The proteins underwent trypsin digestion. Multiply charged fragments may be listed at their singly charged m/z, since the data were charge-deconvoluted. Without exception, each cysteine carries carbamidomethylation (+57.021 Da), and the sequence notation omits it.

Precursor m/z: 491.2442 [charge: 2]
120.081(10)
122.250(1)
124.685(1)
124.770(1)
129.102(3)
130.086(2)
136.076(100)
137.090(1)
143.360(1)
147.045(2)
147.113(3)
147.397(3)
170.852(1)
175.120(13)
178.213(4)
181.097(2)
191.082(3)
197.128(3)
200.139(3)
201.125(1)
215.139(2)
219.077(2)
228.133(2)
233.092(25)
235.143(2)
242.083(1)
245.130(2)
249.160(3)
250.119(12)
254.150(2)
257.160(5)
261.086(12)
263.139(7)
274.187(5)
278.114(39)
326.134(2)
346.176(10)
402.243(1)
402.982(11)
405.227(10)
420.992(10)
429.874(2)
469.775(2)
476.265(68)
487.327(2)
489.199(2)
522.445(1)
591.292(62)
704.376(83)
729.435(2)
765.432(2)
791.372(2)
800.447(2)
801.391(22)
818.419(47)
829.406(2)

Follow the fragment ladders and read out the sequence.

The 2+ precursor at m/z 491.2442 corresponds to a neutral mass of 980.474 Da.

The y ions, taken from the C-terminus, build up from water plus a proton (19.018):
y1 175.120: +156.102 = R
y2 274.187: +99.067 = V
y3 405.227: +131.040 = M
y4 476.265: +71.038 = A
y5 591.292: +115.027 = D
y6 704.376: +113.084 = L/I
y7 818.419: +114.043 = N
Spacing between the final y ion and MH+: 163.06 = Y

The peptide in the match is YNLDAMVR, at 980.475 Da by calculation. Note that the steps do not separate L from I.

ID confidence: confident, 99%
Assigned peaks: 175.120 (y1); 274.187 (y2); 405.227 (y3); 476.265 (y4); 591.292 (y5); 704.376 (y6); 818.419 (y7); 278.114 (b2); 257.160 (y2-NH3); 801.391 (y7-NH3); 261.086 (b2-NH3); 489.199 (b4-NH3); 250.119 (a2); 200.139 (int. NL-CO); 228.133 (int. NL); 136.076 (immonium Y)